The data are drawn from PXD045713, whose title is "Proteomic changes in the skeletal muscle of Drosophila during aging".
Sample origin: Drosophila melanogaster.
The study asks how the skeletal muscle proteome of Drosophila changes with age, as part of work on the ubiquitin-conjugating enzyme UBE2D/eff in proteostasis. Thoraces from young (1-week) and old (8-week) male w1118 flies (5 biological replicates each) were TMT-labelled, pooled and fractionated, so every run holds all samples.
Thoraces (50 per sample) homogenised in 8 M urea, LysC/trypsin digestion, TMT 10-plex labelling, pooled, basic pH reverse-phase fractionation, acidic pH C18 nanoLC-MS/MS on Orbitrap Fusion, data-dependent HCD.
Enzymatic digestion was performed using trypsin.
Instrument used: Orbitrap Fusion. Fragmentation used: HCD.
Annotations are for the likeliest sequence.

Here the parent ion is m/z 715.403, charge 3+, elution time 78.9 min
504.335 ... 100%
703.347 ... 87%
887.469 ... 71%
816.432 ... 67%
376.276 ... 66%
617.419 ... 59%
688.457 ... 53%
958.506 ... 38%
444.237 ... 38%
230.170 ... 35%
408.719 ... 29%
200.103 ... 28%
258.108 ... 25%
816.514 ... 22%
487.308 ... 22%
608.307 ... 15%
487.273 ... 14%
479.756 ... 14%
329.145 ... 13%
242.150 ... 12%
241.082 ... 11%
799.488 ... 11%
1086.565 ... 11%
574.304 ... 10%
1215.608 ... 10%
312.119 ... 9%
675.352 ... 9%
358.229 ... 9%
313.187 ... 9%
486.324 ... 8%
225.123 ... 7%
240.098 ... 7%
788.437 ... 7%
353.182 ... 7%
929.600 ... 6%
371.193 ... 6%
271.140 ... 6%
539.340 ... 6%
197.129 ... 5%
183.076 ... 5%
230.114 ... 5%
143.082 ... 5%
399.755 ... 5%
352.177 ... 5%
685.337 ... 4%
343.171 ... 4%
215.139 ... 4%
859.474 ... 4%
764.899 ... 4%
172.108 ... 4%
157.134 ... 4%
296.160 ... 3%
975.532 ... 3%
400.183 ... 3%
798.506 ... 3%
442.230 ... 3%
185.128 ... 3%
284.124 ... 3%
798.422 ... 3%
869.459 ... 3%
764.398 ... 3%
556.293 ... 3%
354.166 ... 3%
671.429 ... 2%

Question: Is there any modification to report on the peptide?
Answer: Yes. What should be reported: a TMT 6/10/11-plex tag on the N-terminus and a TMT 6/10/11-plex tag on K15.

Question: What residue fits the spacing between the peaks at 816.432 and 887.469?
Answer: The spacing of 71.037 matches alanine (A), whose residue mass is 71.037.

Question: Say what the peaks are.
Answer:
ion	m/z
y1 +K(tmt)	376.276
y2 +Q	504.335
y3 +I	617.419
y4 +A	688.457
y5 +Q	816.514
y6 +L	929.600
b1 +(tmt)-Q	358.229
b2 +E	487.273
b3 +S	574.304
b4 +E	703.347
b5 +L	816.432
b6 +A	887.469
b7 +A	958.506
b8 +Q	1086.565
b9 +E	1215.608
y2-18	486.324
y2-17	487.308
y4-17	671.429
y5-17	799.488
b3-18	556.293
b4-18	685.337
b5-18	798.422
b6-18	869.459
a4	675.352
a5	788.437
a6	859.474
int AA	143.082
int LA-28	157.134
int AQ-28	172.108
int LA	185.128
int AQ	200.103
int QE-28	230.114
int QE-18	240.098
int LQ	242.150
int QE	258.108
int AAQ	271.140
int LQA	313.187
int AQE	329.145
int QEL-18	353.182
int QEL	371.193
int AAQE	400.183
int AQEL	442.230
whole tag	230.170

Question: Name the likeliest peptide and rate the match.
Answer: {"(tmt)-QESELAAQELQAIQK(tmt)": "99%"}